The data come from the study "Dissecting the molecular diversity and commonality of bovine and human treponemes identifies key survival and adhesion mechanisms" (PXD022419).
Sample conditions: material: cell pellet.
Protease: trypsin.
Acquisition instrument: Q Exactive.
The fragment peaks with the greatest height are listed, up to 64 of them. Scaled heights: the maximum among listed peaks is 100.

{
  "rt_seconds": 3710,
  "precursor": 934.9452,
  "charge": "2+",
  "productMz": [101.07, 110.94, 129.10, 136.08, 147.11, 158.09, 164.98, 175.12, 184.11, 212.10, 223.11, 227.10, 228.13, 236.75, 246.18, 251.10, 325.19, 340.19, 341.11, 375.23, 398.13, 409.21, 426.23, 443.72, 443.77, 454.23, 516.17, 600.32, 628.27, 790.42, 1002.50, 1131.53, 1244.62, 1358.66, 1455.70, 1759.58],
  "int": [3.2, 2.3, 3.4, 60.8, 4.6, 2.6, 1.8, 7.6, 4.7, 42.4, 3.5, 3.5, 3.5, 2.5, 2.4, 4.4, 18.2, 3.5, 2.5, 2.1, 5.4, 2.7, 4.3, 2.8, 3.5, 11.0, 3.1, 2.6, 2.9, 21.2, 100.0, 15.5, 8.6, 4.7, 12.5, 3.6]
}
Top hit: YSYPNLEPDTWQISR - 99%
PTMs: none
Elemental formula: C85H121N21O27
Calculated mass: 1867.8741 Da
Intensity explained: 88%
Bond coverage: 9 of 14
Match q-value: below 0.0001
Residues the ladder does not order: Y1-S2, P8-D9, T10-Q12, I13-S14
Peak identities: 1002.50 -> y8, 136.08 -> Imm-Y, 212.10 -> PN internal, 790.42 -> y6, 325.19 -> PNL internal, 1131.53 -> y9, 1455.70 -> y12, 454.23 -> PNLE internal, 1244.62 -> y10, 175.12 -> y1, 1358.66 -> y11, 184.11 -> PN-28 internal, 251.10 -> b2, 223.11 -> a2, 227.10 -> EP internal, 340.19 -> LEP internal, 228.13 -> NL internal, 101.07 -> Imm-Q, 628.27 -> PDTWQ internal, 158.09 -> y1-17, 375.23 -> y3